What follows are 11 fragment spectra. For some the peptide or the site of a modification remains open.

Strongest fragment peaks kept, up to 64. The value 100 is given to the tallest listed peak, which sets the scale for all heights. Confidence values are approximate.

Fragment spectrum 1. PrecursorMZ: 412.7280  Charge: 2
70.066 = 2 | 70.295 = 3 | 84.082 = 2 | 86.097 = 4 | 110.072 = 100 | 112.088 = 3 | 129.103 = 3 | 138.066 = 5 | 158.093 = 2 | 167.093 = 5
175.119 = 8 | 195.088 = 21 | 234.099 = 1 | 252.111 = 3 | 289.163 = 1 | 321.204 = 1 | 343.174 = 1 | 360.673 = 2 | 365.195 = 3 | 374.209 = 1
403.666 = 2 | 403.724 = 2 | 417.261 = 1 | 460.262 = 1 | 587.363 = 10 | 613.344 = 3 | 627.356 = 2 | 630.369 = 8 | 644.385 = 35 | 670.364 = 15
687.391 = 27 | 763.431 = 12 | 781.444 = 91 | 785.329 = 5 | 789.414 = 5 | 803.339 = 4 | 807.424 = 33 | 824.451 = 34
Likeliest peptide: HGGLK(carb)NR
Estimated probability: 90%
Alternatives: nothing close
Mods: carbamylation on K5; Chemical formula: C33H57N15O10; Precursor mass error: +0.2 ppm
Peaks accounted for:
ion	m/z
y1	175.12
y2	289.16
y3	460.26
y5	630.37
y6	687.39
b2	195.09
b3	252.11
b4	365.20
y1-NH3	158.09
y5-NH3	613.34
y6-NH3	670.36
b3-H2O	234.10
a2	167.09
precursor-H2O++	403.72
precursor	824.45
L/I immonium	86.10
H immonium	110.07
R-NH3 immonium	112.09

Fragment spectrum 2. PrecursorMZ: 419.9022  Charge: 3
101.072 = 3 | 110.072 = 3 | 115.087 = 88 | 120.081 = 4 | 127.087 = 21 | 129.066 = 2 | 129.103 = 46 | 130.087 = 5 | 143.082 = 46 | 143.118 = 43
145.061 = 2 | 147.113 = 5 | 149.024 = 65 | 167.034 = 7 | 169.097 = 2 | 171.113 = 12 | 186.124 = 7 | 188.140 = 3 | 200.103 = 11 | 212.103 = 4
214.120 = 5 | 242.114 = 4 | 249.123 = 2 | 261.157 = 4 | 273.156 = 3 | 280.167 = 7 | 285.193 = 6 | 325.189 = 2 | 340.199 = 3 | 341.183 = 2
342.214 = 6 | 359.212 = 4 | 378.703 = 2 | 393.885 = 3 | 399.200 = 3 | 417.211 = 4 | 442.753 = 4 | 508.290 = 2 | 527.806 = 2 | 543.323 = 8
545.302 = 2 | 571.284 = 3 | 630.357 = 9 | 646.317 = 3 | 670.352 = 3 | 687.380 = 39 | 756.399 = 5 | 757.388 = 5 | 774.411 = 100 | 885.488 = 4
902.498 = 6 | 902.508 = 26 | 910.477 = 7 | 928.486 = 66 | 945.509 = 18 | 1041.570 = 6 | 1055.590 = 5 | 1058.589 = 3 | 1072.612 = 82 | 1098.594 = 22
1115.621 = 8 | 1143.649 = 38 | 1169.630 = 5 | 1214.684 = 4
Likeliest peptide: AAGIK(carb)SGSGKPNK
Estimated probability: 90%
Alternatives: nothing close
Mods: carbamylation on K5; Chemical formula: C52H92N18O18; Precursor mass error: +0.9 ppm
Peaks accounted for:
ion	m/z
y1	147.11
y2	261.16
y5	543.32
y6	630.36
y7	687.38
y8	774.41
y9	945.51
y10	1058.59
y11	1115.62
b2	143.08
b3	200.10
y1-H2O	129.10
y1-NH3	130.09
y3-H2O	340.20
y3-NH3	341.18
y7-NH3	670.35
y8-H2O	756.40
y8-NH3	757.39
y8-H2O++	378.70
y9-NH3	928.49
y10-NH3	1041.57
y11-NH3	1098.59
y12-NH3	1169.63
a2	115.09
internal AG-CO	101.07
internal AG	129.07
internal GI-CO	143.12
internal SG	145.06
internal GI	171.11
internal GK	186.12
internal PN	212.10
internal SGK	273.16
internal IK(carb)	285.19
internal GIK(carb)	342.21

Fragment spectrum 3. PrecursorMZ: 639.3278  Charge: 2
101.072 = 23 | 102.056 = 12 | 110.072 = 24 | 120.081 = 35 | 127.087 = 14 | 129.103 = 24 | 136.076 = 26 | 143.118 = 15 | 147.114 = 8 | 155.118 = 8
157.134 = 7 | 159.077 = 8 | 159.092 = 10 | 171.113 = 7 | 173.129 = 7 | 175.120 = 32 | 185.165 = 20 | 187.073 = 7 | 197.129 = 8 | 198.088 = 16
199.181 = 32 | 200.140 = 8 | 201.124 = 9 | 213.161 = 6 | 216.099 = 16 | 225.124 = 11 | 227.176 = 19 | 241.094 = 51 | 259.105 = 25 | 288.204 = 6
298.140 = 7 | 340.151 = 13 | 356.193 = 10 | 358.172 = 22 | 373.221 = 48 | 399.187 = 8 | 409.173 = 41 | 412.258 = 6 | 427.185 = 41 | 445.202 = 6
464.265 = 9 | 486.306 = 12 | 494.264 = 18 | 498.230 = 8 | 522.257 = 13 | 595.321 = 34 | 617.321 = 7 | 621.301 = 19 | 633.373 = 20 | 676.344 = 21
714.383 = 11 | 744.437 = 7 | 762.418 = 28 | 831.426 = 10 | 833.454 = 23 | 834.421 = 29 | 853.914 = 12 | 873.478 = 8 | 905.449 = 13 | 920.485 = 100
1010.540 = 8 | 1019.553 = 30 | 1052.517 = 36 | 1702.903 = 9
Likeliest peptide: (carb)-SQVSAEFIPTR
Estimated probability: 90%
Alternatives: nothing close
Mods: carbamylation on the N-terminus; Chemical formula: C55H88N16O19; Precursor mass error: -0.1 ppm
Peaks accounted for:
ion	m/z
y1	175.12
y3	373.22
y4	486.31
y5	633.37
y6	762.42
y7	833.45
y8	920.49
y9	1019.55
b2	259.11
b3	358.17
b4	445.20
y3-NH3	356.19
b2-H2O	241.09
b5-H2O	498.23
internal SA	159.08
Q immonium	101.07
E immonium	102.06
F immonium	120.08

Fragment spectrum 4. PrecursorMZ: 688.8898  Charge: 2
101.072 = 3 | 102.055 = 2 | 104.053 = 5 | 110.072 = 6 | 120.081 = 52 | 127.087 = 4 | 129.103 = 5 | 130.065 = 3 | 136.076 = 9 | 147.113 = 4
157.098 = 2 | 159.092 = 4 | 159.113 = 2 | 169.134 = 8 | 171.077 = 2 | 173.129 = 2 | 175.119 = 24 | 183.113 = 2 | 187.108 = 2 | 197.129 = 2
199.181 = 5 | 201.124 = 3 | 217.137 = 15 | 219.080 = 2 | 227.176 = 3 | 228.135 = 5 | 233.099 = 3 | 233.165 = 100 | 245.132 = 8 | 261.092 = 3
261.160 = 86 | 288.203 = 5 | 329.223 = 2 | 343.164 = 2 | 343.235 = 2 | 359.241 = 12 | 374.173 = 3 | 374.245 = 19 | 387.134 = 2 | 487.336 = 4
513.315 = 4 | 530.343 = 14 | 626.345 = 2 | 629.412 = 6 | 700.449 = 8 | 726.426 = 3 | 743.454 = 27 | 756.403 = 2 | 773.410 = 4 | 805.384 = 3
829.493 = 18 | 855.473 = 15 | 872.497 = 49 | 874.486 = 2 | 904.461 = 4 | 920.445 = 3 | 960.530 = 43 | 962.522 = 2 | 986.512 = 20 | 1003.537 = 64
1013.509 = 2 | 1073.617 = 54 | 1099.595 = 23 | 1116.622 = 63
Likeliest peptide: FIIMENVK(carb)AIR
Estimated probability: 90%
Alternatives: nothing close
Mods: carbamylation on K8; Chemical formula: C62H105N17O16S; Precursor mass error: +0.3 ppm
Peaks accounted for:
ion	m/z
y1	175.12
y2	288.20
y3	359.24
y4	530.34
y5	629.41
y6	743.45
y7	872.50
y8	1003.54
y9	1116.62
b2	261.16
b3	374.25
y4-NH3	513.32
y6-NH3	726.43
y7-NH3	855.47
y8-NH3	986.51
y9-NH3	1099.60
a2	233.17
internal II-CO	199.18
internal IM-CO	217.14
internal II	227.18
internal IM	245.13
internal ME	261.09
internal ENV	343.16
internal IME	374.17
E immonium	102.06
M immonium	104.05
F immonium	120.08

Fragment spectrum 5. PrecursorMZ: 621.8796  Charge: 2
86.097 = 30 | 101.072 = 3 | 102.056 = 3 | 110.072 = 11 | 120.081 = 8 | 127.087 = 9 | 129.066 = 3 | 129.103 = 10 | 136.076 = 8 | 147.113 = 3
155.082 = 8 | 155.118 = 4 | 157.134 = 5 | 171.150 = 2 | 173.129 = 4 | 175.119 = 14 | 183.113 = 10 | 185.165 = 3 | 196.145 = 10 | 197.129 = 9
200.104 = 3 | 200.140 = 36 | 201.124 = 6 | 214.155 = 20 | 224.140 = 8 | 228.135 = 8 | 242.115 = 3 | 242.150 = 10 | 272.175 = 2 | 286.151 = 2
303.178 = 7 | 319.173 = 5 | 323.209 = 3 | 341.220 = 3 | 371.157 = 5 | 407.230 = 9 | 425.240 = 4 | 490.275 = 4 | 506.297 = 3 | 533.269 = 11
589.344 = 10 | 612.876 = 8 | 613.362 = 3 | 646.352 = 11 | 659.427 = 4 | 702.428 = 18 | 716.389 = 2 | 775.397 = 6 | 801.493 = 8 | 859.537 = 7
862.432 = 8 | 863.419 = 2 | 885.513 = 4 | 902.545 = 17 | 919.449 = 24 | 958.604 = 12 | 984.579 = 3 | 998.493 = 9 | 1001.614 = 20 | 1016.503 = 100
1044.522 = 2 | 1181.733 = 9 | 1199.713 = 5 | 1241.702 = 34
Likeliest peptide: QIVTVLVK(carb)GSR
Estimated probability: 90%
Alternatives: nothing close
Mods: carbamylation on K8; Chemical formula: C54H99N17O16; Precursor mass error: -0.7 ppm
Peaks accounted for:
ion	m/z
y1	175.12
y3	319.17
y4	490.28
y5	589.34
y6	702.43
y7	801.49
y8	902.55
y9	1001.61
b2	242.15
b3	341.22
y8-NH3	885.51
y9-NH3	984.58
b2-H2O	224.14
b3-H2O	323.21
b4-NH3	425.24
a1	101.07
a2	214.16
precursor-H2O++	612.88
L/I immonium	86.10

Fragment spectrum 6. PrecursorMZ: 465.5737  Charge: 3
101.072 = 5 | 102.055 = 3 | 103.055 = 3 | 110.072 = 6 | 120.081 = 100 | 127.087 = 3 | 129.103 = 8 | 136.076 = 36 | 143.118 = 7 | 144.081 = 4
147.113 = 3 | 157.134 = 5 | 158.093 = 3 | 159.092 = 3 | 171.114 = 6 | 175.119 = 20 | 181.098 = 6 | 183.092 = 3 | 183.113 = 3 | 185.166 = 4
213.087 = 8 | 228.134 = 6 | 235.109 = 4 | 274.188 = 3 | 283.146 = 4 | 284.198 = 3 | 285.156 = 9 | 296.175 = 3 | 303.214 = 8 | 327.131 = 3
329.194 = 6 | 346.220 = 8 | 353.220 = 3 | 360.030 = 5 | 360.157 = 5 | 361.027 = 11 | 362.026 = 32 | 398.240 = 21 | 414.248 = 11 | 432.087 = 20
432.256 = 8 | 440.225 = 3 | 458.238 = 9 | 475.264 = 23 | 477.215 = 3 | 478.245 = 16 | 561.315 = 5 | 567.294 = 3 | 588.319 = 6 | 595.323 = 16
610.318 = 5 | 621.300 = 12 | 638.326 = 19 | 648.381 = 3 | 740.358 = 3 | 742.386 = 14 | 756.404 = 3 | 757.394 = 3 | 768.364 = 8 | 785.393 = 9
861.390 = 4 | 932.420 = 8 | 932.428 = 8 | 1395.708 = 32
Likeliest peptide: LGINPDFYEK(carb)R
Estimated probability: 90%
Alternatives: nothing close
Mods: carbamylation on K10; Chemical formula: C63H95N17O19; Precursor mass error: +0.2 ppm
Peaks accounted for:
ion	m/z
y1	175.12
y2	346.22
y3	475.26
y4	638.33
y5	785.39
b2	171.11
b3	284.20
b4	398.24
b6	610.32
b7	757.39
y1-NH3	158.09
y2-NH3	329.19
y3-NH3	458.24
y4-NH3	621.30
y5-NH3	768.36
b7-NH3	740.36
a2	143.12
internal PD	213.09
internal IN	228.13
internal GIN	285.16
internal NPD	327.13
internal PDF	360.16
E immonium	102.06
F immonium	120.08
Y immonium	136.08

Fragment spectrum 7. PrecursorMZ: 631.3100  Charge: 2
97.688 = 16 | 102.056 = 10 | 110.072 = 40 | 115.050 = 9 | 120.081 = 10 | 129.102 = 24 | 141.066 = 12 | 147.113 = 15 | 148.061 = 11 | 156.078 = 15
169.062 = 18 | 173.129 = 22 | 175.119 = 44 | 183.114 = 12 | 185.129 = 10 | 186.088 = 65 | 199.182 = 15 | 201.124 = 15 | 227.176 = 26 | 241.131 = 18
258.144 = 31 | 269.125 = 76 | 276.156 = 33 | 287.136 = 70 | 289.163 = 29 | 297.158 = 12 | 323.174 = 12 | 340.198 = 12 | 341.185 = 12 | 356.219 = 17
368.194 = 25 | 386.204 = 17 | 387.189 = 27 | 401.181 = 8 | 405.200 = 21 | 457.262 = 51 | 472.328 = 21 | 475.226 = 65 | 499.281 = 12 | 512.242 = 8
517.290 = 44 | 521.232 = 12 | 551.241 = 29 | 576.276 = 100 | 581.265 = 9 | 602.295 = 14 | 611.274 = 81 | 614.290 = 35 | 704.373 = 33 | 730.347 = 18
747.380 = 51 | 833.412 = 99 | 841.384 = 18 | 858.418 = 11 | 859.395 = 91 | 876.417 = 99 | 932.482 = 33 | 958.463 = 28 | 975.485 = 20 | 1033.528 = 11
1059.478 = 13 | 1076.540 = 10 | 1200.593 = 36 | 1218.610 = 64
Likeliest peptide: ANTVEK(carb)TGENR
Estimated probability: 90%
Alternatives: nothing close
Mods: carbamylation on K6; Chemical formula: C49H84N18O21; Precursor mass error: -0.3 ppm
Peaks accounted for:
ion	m/z
y1	175.12
y2	289.16
y4	475.23
y5	576.28
y6	747.38
y7	876.42
y8	975.49
y9	1076.54
b2	186.09
b3	287.14
b4	386.20
y3-NH3	401.18
y6-NH3	730.35
y7-H2O	858.42
y7-NH3	859.40
y8-NH3	958.46
b2-NH3	169.06
b3-H2O	269.13
b4-H2O	368.19
internal TV-CO	173.13
internal TV-H2O	183.11
internal TV	201.12
E immonium	102.06

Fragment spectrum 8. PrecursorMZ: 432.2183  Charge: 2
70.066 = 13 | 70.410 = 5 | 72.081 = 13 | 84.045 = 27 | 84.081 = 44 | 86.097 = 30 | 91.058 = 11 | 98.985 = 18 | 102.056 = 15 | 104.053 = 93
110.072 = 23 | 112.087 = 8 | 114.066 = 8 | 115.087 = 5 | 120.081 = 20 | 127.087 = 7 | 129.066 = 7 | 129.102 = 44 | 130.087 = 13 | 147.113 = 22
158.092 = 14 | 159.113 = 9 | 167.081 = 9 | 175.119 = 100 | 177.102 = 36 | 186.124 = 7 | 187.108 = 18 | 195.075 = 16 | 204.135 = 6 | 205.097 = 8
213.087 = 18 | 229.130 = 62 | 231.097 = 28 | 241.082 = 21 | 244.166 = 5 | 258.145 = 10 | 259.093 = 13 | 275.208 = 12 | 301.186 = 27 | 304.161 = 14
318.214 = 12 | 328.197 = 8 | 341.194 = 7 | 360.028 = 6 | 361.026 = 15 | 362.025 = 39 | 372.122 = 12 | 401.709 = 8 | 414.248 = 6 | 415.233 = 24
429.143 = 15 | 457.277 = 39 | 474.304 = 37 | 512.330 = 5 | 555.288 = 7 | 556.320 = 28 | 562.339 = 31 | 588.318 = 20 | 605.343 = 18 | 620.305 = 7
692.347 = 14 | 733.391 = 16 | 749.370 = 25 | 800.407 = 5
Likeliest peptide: EEMGVK(carb)K
Estimated probability: 90%
Alternatives: nothing close
Mods: carbamylation on K6; Chemical formula: C35H62N10O13S; Precursor mass error: +0.2 ppm
Peaks accounted for:
ion	m/z
y1	147.11
y2	318.21
y4	474.30
y5	605.34
b2	259.09
y1-H2O	129.10
y1-NH3	130.09
y2-NH3	301.19
y4-NH3	457.28
y5-NH3	588.32
b2-H2O	241.08
b3-H2O	372.12
b4-H2O	429.14
a1	102.06
a2	231.10
internal GVK(carb)	328.20
V immonium	72.08
E-H2O immonium	84.05
K-NH3 immonium	84.08
M immonium	104.05

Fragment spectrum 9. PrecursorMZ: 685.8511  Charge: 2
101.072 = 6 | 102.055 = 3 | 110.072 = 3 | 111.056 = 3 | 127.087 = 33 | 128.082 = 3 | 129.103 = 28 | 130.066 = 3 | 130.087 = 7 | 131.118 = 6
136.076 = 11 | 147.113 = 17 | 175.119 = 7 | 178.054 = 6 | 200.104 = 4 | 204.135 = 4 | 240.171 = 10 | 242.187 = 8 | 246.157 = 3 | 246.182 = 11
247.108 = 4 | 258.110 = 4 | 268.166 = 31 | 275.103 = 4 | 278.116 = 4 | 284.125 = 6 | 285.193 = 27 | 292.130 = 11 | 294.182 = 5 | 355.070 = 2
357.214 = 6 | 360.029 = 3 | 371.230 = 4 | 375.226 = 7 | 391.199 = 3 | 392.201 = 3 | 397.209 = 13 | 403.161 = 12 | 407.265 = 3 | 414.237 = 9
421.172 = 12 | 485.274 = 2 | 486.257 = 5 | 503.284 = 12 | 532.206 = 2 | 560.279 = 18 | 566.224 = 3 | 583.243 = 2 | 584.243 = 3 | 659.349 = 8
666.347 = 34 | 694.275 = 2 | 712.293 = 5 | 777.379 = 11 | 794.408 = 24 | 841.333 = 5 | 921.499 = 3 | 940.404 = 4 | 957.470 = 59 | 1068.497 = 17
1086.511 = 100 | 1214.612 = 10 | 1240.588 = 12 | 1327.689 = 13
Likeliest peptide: LK(carb)EYQYQEVK
Estimated probability: 90%
Alternatives: nothing close
Mods: carbamylation on K2; Chemical formula: C62H95N15O20; Precursor mass error: -0.1 ppm
Peaks accounted for:
ion	m/z
y1	147.11
y2	246.18
y3	375.23
y4	503.28
y5	666.35
y6	794.41
y7	957.47
y8	1086.51
b2	285.19
b3	414.24
y1-H2O	129.10
y1-NH3	130.09
y3-H2O	357.21
y4-H2O	485.27
y4-NH3	486.26
y6-NH3	777.38
y8-H2O	1068.50
y9-NH3	1240.59
b2-NH3	268.17
b3-NH3	397.21
b4-NH3	560.28
internal QE	258.11
internal YQ	292.13
internal EYQ-H2O	403.16
internal EYQ	421.17
Q immonium	101.07
E immonium	102.06
Y immonium	136.08

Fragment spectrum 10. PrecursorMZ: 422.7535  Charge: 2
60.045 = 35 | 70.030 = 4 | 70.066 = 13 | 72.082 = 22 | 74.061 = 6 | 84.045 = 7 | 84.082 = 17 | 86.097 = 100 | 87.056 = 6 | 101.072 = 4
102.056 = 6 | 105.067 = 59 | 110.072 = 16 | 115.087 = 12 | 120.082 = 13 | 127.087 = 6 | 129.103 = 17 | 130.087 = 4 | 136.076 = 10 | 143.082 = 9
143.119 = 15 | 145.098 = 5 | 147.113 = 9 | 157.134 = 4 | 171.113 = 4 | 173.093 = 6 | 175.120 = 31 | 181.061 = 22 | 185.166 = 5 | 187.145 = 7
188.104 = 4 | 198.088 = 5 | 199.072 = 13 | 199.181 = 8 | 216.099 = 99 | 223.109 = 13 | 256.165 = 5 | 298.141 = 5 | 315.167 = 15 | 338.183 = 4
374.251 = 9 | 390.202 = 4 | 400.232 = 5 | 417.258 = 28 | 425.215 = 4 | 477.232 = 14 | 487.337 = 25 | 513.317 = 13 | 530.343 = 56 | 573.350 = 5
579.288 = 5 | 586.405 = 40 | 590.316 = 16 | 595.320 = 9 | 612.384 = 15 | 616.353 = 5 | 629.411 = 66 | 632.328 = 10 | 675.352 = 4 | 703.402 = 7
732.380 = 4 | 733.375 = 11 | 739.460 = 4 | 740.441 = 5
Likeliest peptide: (carb)-TAVINKR
Estimated probability: 70%
Alternatives: nothing close
Peaks accounted for:
ion	m/z
y1	175.12
y3	417.26
y4	530.34
y5	629.41
b2	216.10
b3	315.17
y3-NH3	400.23
y4-NH3	513.32
y5-NH3	612.38
b2-H2O	198.09
a2	188.10
internal AV-CO	143.12
internal AV	171.11
V immonium	72.08
T immonium	74.06
K-NH3 immonium	84.08
L/I immonium	86.10
N immonium	87.06

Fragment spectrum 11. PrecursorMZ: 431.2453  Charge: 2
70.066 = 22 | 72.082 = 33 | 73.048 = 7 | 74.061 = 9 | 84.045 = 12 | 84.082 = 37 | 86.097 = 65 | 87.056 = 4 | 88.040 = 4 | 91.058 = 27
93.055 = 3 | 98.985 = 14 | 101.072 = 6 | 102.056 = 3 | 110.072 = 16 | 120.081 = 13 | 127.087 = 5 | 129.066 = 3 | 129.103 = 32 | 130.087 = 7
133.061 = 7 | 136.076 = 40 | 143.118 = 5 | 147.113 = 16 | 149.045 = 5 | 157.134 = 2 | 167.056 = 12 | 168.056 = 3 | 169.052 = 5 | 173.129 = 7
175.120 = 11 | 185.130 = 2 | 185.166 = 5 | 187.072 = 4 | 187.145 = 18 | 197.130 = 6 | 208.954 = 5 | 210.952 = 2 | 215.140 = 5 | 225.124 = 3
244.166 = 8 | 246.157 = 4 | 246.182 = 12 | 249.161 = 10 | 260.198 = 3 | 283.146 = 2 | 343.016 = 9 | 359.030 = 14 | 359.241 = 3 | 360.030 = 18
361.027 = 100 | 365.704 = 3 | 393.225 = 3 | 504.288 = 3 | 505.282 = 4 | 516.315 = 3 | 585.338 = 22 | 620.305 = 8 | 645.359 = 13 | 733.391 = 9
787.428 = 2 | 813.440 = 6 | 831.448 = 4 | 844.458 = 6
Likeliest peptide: KLDFNPK
Estimated probability: 85%
Alternatives: nothing close
Mods: none; Chemical formula: C40H64N10O11; Precursor mass error: +0.5 ppm
Peaks accounted for:
ion	m/z
y1	147.11
y2	244.17
y4	505.28
y5	620.31
y6	733.39
b4	504.29
y1-H2O	129.10
y1-NH3	130.09
P immonium	70.07
K-NH3 immonium	84.08
L/I immonium	86.10
N immonium	87.06
D immonium	88.04
F immonium	120.08

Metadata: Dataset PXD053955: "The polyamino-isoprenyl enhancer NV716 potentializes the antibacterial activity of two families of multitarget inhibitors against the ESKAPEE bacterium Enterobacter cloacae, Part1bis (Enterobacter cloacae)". Species: Enterobacter cloacae. For digestion, trypsin was used. The instrument in this experiment was Q Exactive Plus. Charge deconvolution was applied to those fragments whose charge was readable.